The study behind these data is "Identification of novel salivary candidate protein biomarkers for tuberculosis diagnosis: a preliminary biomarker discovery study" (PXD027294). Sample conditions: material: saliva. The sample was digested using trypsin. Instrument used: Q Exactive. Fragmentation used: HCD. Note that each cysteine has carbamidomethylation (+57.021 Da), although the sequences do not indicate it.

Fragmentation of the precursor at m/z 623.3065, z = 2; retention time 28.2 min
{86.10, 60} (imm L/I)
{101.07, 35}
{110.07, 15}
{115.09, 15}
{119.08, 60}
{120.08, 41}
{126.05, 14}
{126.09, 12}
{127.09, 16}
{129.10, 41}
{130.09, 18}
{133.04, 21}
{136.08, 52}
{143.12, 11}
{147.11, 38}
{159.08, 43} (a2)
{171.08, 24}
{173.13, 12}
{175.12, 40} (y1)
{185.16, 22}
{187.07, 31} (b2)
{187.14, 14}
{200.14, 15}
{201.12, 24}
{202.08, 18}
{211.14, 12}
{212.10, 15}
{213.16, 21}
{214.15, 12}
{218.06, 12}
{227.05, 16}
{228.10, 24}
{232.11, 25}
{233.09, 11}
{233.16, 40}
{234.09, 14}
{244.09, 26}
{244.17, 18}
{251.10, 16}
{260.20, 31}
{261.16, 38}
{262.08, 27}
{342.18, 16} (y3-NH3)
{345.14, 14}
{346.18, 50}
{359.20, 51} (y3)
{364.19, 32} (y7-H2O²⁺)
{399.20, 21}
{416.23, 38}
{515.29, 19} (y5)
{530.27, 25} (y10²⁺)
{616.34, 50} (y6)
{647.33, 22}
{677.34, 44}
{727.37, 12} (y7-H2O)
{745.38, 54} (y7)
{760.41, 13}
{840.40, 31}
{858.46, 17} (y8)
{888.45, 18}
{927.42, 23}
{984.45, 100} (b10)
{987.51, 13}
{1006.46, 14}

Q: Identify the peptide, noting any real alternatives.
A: DASNLETGVPSR
How sure: 99%

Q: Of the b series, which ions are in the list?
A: b2 and b10.

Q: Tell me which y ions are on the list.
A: y1, y3, y5, y6, y7, y8 and y10.

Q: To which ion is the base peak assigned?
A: The ion b10 accounts for m/z 984.45: the first 10 residues (DASNLETGVP), charge 1+.

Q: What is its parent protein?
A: Immunoglobulin kappa variable 1-33 (IGKV1-33, P01594), residues 72 to 83.